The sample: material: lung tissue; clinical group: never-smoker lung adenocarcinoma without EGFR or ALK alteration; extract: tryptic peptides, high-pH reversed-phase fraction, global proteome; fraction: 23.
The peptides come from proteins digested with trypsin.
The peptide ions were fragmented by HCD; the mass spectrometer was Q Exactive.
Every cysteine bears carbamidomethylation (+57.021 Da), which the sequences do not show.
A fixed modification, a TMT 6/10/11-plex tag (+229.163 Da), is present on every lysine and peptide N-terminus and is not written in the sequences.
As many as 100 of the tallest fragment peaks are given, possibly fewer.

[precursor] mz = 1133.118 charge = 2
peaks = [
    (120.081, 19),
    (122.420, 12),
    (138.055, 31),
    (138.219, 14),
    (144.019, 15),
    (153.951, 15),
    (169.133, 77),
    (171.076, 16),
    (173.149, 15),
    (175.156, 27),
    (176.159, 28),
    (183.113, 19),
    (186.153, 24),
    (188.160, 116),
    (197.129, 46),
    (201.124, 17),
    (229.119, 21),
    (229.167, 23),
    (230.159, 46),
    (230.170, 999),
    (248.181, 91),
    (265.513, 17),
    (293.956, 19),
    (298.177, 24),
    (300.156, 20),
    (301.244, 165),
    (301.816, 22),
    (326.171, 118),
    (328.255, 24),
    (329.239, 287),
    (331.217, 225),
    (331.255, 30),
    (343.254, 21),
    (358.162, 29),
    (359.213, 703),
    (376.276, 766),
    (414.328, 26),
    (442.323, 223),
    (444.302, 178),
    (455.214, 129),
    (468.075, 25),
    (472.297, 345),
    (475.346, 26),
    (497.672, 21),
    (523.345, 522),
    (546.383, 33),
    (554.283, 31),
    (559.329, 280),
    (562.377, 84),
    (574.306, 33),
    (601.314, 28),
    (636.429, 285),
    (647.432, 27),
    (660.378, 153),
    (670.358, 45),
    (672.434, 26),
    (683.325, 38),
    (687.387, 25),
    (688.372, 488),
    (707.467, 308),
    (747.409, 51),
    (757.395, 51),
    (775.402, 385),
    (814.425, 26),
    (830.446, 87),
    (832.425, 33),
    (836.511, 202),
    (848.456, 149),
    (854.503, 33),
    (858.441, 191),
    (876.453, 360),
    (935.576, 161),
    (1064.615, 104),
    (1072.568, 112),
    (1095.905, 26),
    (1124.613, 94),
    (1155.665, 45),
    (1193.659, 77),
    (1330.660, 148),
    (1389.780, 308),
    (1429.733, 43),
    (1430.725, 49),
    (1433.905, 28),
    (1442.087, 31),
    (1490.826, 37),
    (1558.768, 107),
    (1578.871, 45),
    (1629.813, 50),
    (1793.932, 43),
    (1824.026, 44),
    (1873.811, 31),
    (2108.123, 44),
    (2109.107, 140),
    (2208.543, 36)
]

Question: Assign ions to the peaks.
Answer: y1 376.276 | y2 523.345 | y3 636.429 | y4 707.467 | y5 836.511 | y6 935.576 | y7 1064.615 | y8 1193.659 | y10 1389.780 | y11 1490.826 | y14 1793.932 | b1 359.213 | b2 472.297 | b3 559.329 | b4 688.372 | b5 775.402 | b6 876.453 | b8 1072.568 | b10 1330.660 | b11 1429.733 | b12 1558.768 | b13 1629.813 | b4-H2O 670.358 | b5-H2O 757.395 | b6-H2O 858.441 | a1 331.217 | a2 444.302 | a4 660.378 | a5 747.409 | a6 848.456 | precursor-NH3++ 1124.613 | int(PV-CO) 169.133 | int(IS-H2O) 183.113 | int(PV) 197.129 | int(IS) 201.124 | int(VE) 229.119 | int(TPV) 298.177 | int(VEA) 300.156 | int(PVE) 326.171 | int(VEE) 358.162 | int(PVEE) 455.214 | int(PVEEV) 554.283 | int(PVEEVE) 683.325 | F immonium 120.081 | whole tag 230.170 | b11 13C 1430.725

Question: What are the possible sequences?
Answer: EISESTPVEEVEALFK, 99%